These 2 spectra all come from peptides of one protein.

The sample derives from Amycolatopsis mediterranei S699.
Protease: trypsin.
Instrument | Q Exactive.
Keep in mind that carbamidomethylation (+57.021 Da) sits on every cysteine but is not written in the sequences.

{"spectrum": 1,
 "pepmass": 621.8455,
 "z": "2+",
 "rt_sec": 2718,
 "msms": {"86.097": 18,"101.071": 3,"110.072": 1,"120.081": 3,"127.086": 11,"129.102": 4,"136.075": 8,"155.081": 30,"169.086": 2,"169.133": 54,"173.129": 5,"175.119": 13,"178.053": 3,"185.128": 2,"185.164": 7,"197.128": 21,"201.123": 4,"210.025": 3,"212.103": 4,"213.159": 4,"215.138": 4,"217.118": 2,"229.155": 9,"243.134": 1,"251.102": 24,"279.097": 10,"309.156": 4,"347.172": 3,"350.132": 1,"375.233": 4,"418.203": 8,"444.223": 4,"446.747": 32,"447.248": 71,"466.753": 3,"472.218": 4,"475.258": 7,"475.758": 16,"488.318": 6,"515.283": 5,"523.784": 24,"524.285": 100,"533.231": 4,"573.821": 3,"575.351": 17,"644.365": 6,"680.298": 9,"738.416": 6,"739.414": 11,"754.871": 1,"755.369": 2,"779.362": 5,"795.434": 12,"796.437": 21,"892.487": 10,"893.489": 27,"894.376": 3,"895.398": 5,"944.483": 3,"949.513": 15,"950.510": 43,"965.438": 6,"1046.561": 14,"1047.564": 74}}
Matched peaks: 175.12 = y1; 375.23 = y3; 488.32 = y4; 575.35 = y5; 738.42 = y6; 795.43 = y7; 892.49 = y8; 446.75 = y8^2; 949.51 = y9; 475.26 = y9^2; 1046.56 = y10; 523.78 = y10^2; 197.13 = b2; 755.37 = b8; 169.13 = a2; 212.10 = GPG internal; 309.16 = PGPG internal; 472.22 = PGPGY internal; 86.10 = imm L/I; 136.08 = imm Y
Ranking:
1. PVPGPGYSITVR (0.99)

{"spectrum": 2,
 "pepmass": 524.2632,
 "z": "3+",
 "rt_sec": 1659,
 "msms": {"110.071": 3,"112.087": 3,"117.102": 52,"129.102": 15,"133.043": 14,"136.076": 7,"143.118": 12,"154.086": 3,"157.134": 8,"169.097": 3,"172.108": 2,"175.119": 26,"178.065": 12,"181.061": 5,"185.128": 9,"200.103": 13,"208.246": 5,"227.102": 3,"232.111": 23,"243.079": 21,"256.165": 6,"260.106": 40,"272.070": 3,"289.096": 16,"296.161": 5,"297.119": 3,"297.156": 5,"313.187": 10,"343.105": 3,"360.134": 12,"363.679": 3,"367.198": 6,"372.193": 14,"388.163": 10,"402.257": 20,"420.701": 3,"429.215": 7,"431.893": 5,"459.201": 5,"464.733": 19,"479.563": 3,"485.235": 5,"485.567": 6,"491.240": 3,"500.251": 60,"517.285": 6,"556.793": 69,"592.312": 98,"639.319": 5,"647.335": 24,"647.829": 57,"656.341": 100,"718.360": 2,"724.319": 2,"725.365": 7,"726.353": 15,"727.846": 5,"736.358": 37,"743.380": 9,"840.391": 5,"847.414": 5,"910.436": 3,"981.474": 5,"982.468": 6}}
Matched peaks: 175.12 = y1; 402.26 = y3; 517.29 = y4; 743.38 = y6; 372.19 = y6^2; 429.22 = y7^2; 464.73 = y8^2; 500.25 = y9^2; 556.79 = y10^2; 592.31 = y11^2; 656.34 = y12^2; 736.36 = y13^2; 491.24 = y13^3; 260.11 = b2; 388.16 = b3; 459.20 = b4; 725.37 = y6-18; 726.35 = y6-17; 363.68 = y6-17^2; 840.39 = y7-17; 420.70 = y7-17^2; 982.47 = y9-17; 647.34 = y12-18^2; 647.83 = y12-17^2; 727.85 = y13-17^2; 232.11 = a2; 157.13 = AI-28 internal; 172.11 = QA-28 internal; 185.13 = AI internal; 200.10 = QA internal; 227.10 = PE internal; 256.17 = AIA internal; 289.10 = CQ internal; 313.19 = QAI internal; 360.13 = CQA internal; 112.09 = imm R-17; 133.04 = imm C(cam)
Ranking:
1. VCQAIAANPEDARR (0.99)

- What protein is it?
  Malic enzyme (RAM_43745, A0A9R0UDR4).

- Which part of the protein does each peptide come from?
  PVPGPGYSITVR (2-13), VCQAIAANPEDARR (120-133).

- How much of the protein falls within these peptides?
  26 of the 462 residues, or 6%.